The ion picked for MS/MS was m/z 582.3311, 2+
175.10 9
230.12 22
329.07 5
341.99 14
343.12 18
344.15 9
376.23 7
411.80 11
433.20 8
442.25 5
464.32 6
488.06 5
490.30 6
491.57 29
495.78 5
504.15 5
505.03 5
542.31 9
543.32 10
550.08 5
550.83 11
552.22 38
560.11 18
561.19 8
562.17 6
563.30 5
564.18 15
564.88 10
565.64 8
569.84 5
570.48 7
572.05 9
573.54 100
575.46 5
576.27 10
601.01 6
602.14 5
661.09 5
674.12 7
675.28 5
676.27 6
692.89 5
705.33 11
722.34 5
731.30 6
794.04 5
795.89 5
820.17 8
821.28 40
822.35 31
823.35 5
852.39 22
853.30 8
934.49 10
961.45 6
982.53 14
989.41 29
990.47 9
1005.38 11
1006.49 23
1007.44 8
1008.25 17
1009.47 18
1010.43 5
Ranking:
  (tmt)-IFTNFHR - 0.50
  (tmt)-LFTNFHR - 0.50
Mass alone cannot separate the I and L versions.
Marked peaks for the leading candidate: 175.10 [y1], 343.12 [b1], 490.30 [b2], 573.54 [parent-H2O++], 705.33 [b4], 821.28 [y6], 852.39 [b5], 853.30 [b5 M+1], 961.45 [a6], 989.41 [b6], 990.47 [b6 M+1]

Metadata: Species in the dataset: Homo sapiens and Mus musculus. Sample conditions: material: hippocampus; tmt channels: Ubqln2 knockout and wild type littermates mixed; method: TMT10-plex SPS-MS3, Orbitrap Fusion; fraction: 10. Protease for the digest: trypsin. Fragmentation was done with CID. Expect fragment mass errors of up to 0.5 m/z.